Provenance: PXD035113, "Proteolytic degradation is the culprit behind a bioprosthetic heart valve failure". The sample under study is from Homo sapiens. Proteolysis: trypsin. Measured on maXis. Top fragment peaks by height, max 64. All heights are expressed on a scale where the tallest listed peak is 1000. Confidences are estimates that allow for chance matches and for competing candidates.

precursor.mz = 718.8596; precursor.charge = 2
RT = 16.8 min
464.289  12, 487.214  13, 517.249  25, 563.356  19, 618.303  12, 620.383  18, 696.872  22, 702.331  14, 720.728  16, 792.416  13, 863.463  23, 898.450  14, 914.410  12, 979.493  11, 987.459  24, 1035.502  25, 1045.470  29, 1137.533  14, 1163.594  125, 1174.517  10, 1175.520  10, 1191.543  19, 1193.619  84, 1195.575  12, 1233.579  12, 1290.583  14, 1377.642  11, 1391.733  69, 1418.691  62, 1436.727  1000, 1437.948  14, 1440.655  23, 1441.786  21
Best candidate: C(cam)LKDGAGD(cam)VAFVK, very weak
Interpreted peaks: 464.289 = y4, 517.249 = b4, 563.356 = y5, 702.331 = b7, 792.416 = y7, 863.463 = y8, 1035.502 = y10, 1163.594 = y11, 1174.517 = b11-NH3, 1175.520 = b11-NH3 iso1, 1191.543 = b11, 1436.727 = prec